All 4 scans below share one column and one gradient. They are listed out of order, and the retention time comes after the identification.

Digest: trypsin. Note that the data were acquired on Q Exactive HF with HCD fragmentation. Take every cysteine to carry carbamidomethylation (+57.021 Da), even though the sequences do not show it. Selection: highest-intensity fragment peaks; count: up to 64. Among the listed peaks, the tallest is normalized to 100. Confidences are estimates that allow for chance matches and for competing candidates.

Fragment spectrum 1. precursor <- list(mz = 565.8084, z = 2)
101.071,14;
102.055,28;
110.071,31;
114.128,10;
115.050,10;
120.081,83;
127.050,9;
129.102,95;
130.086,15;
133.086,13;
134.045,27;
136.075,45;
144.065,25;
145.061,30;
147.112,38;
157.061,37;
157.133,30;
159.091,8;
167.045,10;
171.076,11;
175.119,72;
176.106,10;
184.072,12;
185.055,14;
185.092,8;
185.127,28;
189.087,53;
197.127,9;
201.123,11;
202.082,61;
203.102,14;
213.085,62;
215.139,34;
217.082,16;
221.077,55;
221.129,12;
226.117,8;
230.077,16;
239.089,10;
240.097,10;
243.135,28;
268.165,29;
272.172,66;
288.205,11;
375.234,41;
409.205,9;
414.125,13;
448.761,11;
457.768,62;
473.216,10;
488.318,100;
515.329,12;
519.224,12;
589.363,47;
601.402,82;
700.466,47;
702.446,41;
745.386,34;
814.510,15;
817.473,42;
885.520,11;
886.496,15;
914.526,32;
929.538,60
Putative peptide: DTPDLTVTLR
Match confidence: near certain
Peak assignments: y1 175.119, a2 189.087, b2 217.082, y2 288.205, y8-18^2+ 448.761, y8^2+ 457.768, y4 488.318, y5 589.363, y6 702.446, y7 817.473, y8 914.526
Eluted at 84.3 min

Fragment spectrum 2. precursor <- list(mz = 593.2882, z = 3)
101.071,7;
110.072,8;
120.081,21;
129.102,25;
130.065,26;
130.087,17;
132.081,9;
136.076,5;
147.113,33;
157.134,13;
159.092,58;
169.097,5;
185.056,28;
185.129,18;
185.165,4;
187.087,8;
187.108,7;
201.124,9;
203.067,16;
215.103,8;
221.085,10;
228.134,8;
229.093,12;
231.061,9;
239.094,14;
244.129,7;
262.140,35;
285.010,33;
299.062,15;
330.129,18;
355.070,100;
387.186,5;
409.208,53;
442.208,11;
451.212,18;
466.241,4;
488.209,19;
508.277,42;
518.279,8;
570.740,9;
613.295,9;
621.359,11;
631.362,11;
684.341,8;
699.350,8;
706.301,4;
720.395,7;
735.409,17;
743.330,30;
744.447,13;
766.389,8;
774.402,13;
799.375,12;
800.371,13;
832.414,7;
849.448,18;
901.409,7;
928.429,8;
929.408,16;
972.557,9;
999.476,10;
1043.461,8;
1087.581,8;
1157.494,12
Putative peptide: DDTRPTGWNNLVFDK
Match confidence: near certain
Peak assignments: imm F 120.081, y1-18 129.102, y1-17 130.087, y1 147.113, imm W 159.092, a2 203.067, internal NL 228.134, internal NN 229.093, b2 231.061, y2-18 244.129, y2 262.140, y3 409.208, internal PTGW 442.208, b4 488.209, y4 508.277, b10-17^2+ 570.740, y5 621.359, y6 735.409, b7 743.330, y13^2+ 774.402, y7-17 832.414, y7 849.448, a8 901.409, b8 929.408, b9 1043.461, b10 1157.494
Eluted at 101.2 min

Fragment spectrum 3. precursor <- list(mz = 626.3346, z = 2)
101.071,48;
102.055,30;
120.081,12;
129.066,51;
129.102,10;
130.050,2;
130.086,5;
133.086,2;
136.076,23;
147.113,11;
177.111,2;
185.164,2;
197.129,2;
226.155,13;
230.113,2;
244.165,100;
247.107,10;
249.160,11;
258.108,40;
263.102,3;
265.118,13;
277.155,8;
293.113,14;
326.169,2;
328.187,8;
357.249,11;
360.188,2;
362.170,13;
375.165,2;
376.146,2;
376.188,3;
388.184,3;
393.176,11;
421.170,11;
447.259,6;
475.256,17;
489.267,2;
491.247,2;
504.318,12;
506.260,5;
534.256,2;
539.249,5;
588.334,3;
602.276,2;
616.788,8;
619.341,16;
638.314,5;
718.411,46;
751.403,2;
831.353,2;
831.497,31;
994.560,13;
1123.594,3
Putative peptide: GAEYIVDFLPK
Match confidence: near certain
Peak assignments: a2 101.071, imm E 102.055, imm F 120.081, b2 129.066, y1-18 129.102, y1-17 130.086, imm Y 136.076, y1 147.113, y2-18 226.155, a3 230.113, y2 244.165, internal YI-28 249.160, b3 258.108, internal DF 263.102, internal EY-28 265.118, internal YI 277.155, internal EY 293.113, internal IVD 328.187, y3 357.249, internal VDF 362.170, internal DFL 376.188, a4 393.176, b4 421.170, internal IVDF 475.256, y8-17^2+ 489.267, internal YIVD 491.247, y4 504.318, a5 506.260, b5 534.256, y5 619.341, y6 718.411, y7 831.497, y8 994.560, y9 1123.594
Eluted at 131.2 min

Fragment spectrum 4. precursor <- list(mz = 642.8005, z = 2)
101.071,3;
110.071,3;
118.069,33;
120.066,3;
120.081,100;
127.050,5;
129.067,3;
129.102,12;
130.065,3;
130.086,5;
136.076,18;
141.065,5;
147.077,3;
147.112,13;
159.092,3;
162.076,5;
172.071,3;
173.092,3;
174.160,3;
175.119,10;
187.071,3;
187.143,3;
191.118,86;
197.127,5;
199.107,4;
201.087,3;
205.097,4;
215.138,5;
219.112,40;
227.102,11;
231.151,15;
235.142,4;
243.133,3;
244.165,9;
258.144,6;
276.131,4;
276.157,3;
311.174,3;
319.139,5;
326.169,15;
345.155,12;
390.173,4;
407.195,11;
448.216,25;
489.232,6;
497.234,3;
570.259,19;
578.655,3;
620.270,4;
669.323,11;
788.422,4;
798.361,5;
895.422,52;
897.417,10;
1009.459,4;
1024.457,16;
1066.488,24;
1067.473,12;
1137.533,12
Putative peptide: AFGNPEVYMEK
Match confidence: near certain
Peak assignments: imm F 120.081, y1-18 129.102, y1-17 130.086, imm Y 136.076, y1 147.112, internal GN 172.071, a2 191.118, internal PE-28 199.107, internal FG 205.097, b2 219.112, internal PE 227.102, y2-18 258.144, b3 276.131, y2 276.157, internal FGN 319.139, internal PEV 326.169, b4 390.173, y3 407.195, y7^2+ 448.216, internal PEVY 489.232, y4 570.259, internal PEVYM 620.270, y5 669.323, y6 798.361, y7 895.422, b9 1009.459, y9 1066.488
Eluted at 77.0 min